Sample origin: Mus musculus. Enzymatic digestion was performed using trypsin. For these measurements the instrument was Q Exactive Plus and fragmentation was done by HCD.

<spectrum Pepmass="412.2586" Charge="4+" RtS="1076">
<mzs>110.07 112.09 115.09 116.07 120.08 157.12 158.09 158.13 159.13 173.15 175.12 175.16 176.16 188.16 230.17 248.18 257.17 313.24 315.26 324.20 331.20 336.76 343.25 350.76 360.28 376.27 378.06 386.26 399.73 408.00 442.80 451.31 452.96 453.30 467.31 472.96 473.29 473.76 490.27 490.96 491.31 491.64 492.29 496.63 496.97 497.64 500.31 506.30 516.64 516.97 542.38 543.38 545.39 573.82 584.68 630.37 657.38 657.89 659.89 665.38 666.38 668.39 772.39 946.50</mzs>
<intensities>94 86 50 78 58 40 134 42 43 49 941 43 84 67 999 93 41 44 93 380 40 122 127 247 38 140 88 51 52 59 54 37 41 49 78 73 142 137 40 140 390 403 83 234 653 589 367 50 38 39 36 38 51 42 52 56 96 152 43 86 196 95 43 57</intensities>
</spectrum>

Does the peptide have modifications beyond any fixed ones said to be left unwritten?
Yes, record a TMT 6/10/11-plex tag on the N-terminus, a TMT 6/10/11-plex tag on K2 and a TMT 6/10/11-plex tag on K6.

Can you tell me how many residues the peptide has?
Number of residues: 8.

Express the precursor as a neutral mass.
1645.005 Da, which is the difference m/z − 1.00728 multiplied by 4.

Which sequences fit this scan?
1. [TMT6plex]-LK[TMT6plex]PSDK[TMT6plex]DR [very high, 98%]

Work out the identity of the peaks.
112.09 (Imm-R-NH3) | 158.09 (y1-NH3) | 175.12 (y1) | 230.17 (cleaved tag) | 315.26 (a1) | 324.20 (y3(2+)) | 343.25 (b1) | 350.76 (b2(2+)) | 408.00 (precursor-NH3(4+)) | 442.80 (b4(2+)) | 452.96 (b6(3+)) | 453.30 (b6(3+)+i) | 473.76 (y6(2+)) | 491.31 (b7(3+)) | 491.64 (b7(3+)+i) | 500.31 (b5(2+)) | 630.37 (y3-NH3) | 657.38 (int(K[TMT6plex]PSD)) | 772.39 (int(PSDK[TMT6plex]D)) | 946.50 (y6)

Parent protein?
Protein kinase C alpha type (Prkca, P20444), residues 231 to 238.

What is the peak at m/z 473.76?
m/z 473.76 = y6(2+); the last 6 residues (PSDKDR), charge 2+.

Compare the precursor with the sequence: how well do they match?
The theoretical value, m/z 412.2606, yields a relative error of -4.8 ppm.

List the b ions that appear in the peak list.
b1, b2, b4, b5, b6 and b7.